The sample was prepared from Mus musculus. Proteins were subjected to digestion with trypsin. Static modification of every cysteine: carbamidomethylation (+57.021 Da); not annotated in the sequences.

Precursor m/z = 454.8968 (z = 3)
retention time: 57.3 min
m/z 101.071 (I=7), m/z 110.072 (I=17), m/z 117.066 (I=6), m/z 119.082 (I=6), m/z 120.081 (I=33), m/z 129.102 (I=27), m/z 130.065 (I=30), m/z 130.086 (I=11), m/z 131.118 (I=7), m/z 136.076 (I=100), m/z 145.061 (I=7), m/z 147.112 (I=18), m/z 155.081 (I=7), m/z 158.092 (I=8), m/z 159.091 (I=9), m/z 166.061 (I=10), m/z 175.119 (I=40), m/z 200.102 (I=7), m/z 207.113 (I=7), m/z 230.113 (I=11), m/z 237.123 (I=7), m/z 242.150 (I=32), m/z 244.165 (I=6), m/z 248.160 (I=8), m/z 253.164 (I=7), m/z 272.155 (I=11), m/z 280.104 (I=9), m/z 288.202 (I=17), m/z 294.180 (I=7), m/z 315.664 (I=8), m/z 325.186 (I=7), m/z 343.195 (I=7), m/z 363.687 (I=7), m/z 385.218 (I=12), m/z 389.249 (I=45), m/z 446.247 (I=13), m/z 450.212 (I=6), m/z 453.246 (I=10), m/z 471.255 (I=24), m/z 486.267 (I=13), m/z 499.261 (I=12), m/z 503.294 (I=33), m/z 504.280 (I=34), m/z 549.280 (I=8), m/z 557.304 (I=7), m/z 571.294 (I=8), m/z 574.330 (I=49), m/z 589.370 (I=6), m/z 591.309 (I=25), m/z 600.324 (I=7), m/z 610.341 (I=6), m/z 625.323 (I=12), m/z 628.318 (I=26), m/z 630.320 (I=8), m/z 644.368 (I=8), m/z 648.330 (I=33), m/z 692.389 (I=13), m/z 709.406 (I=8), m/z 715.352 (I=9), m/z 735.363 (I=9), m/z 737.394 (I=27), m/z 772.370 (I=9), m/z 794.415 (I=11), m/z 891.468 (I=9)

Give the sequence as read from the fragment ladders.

Precursor record: m/z 454.8968 | charge 3+ | neutral mass 1361.669 Da.

For the y series, read from the C-terminus and start from water plus a proton (19.018):
y1 175.119: +156.101 = R
y2 288.202: +113.083 = L/I
y3 389.249: +101.047 = T
y4 504.280: +115.031 = D
y5 591.309: +87.029 = S
y6 648.330: +57.021 = G
y7 735.363: +87.033 = S
From the final y ion to the whole peptide (MH+): 627.31 = an unread stretch

The b series is read from the N-terminus and starts from a proton (1.007):
b(n) 385.218: +384.211 = an unread stretch
b(n) 571.294: +186.076 = W
b(n) 628.318: +57.024 = G
b(n) 715.352: +87.034 = S
b(n) 772.370: +57.018 = G

What the steps support is [384.211 Da]WGSGSDTLR; they leave the rest open. I and L are not distinguished.

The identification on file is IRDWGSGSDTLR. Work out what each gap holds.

Gap 384.211 -> IRD (384.212)
The whole peptide comes to 1361.669 Da, against 1361.669 measured.

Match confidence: 99%
What each peak is:
y1-NH3 158.092
W immonium 159.091
y1 175.119
b2-NH3 253.164
y2 288.202
y6-H2O++ 315.664
b3 385.218
y3 389.249
y4-H2O 486.267
y4 504.280
b4 571.294
y5 591.309
a5 600.324
b5 628.318
y6-H2O 630.320
y6 648.330
b6 715.352
y7 735.363
b7 772.370
Probable co-eluting peptide: IQTQPGYANTLR/3 at m/z 454.58, with b2 242.150, b3 343.195, b4 471.255, y4 503.294, y5 574.330, y6 737.394, y7 794.415, y8 891.468